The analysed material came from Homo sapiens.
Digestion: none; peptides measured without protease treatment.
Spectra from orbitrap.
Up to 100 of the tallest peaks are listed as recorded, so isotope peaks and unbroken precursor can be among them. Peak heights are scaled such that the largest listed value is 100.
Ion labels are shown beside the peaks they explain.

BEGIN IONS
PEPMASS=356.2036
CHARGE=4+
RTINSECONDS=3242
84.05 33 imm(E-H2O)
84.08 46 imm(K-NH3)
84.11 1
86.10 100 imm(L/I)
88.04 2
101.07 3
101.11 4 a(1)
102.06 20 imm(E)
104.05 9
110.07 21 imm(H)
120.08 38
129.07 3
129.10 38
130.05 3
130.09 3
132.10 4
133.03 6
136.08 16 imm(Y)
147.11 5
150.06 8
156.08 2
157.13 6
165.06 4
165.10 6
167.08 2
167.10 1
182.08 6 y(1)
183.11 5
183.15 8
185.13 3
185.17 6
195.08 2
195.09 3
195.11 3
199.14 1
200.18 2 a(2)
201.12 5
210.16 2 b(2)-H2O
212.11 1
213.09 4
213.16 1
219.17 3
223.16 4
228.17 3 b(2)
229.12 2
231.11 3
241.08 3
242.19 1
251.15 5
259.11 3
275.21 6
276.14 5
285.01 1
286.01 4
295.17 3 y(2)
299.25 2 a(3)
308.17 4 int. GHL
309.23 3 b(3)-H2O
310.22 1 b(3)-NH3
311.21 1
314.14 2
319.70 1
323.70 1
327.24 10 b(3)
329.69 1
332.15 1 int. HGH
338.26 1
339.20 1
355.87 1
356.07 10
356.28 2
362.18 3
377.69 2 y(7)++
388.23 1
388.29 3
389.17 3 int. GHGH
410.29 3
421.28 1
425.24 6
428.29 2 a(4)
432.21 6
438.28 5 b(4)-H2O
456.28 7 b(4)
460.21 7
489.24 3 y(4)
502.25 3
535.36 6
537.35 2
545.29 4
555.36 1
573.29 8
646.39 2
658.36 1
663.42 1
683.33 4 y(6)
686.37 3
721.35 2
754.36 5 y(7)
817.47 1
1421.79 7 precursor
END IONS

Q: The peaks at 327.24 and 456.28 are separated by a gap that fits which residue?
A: A gap of 129.04 fits glutamate (E), residue mass 129.04.

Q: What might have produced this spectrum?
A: KVVEVLAGHGHLY (99%)

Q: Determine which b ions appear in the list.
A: b2, b3 and b4.

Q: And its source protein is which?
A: Fatty acid synthase (FASN, P49327), residues 1241 to 1253.

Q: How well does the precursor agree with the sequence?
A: The theoretical value, m/z 356.2029, yields a relative error of +1.8 ppm.

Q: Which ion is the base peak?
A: What appears at m/z 86.10 is imm(L/I), namely the immonium ion of leucine or isoleucine.